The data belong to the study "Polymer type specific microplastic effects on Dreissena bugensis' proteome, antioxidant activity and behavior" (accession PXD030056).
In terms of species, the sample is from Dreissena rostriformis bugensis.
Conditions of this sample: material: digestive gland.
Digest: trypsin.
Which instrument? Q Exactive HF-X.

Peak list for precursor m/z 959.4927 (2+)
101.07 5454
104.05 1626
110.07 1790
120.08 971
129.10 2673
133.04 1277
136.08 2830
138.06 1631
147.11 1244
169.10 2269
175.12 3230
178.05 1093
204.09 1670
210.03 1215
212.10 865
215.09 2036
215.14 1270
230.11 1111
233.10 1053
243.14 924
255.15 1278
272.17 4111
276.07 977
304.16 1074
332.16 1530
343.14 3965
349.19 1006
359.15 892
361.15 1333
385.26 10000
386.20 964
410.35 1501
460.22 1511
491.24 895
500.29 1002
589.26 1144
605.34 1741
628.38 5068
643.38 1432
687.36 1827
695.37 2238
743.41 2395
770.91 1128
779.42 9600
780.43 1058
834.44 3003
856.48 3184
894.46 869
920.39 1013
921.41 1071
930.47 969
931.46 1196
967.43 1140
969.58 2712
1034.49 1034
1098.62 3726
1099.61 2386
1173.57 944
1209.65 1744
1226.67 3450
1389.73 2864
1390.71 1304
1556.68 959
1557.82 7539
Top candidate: MTQPAYQELLDKDIPR
Probability correct: 0.99
PTMs: none
Error: +2.2 ppm
Matched intensity: 71%
Backbone bonds with an ion: 13 of 15
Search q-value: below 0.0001
From protein: Pirin (DPMN_106770, A0A9D4QK49)
Protein positions: 99-114
Precursor neutral mass: 1916.971 Da
Marked peaks: Q immonium (101.07), M immonium (104.05), Y immonium (136.08), internal PA (169.10), y1 (175.12), internal TQ-H2O (212.10), b2-H2O (215.09), internal EL-CO (215.14), internal TQ (230.11), b2 (233.10), internal EL (243.14), y2-NH3 (255.15), y2 (272.17), internal PAY (332.16), b3-H2O (343.14), internal DKD (359.15), b3 (361.15), y3 (385.26), internal QPAY (460.22), y4 (500.29), y5 (628.38), y11²⁺ (695.37), y6 (743.41), y13-NH3²⁺ (770.91), y13²⁺ (779.42), y14-H2O²⁺ (834.44), y7 (856.48), y8 (969.58), y9 (1098.62), y10-NH3 (1209.65), y10 (1226.67), y11 (1389.73), y13 (1557.82)